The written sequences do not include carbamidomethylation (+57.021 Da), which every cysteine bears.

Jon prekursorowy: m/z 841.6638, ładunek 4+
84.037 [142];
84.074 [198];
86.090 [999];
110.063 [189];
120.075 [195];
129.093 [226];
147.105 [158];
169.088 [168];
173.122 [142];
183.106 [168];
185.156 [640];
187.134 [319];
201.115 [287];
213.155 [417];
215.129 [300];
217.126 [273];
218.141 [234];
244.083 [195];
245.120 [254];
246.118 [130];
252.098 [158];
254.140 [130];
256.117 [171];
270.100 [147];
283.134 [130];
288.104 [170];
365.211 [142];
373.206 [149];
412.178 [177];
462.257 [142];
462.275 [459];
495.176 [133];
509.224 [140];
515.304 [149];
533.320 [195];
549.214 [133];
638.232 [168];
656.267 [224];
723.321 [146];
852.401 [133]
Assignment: SAIANAEHNYEM[Oxidation]DANNLVVSQAFVDEGPTLK
How sure: 0.60
Precursor neutral mass: 3362.626 Da
Fragment matches: no assignments

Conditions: This sample is of Bacillus subtilis origin. Sample details: extract: phosphopeptide enrichment. Enzymatic digestion was performed using trypsin. Mass spectrometer: TripleTOF 5600.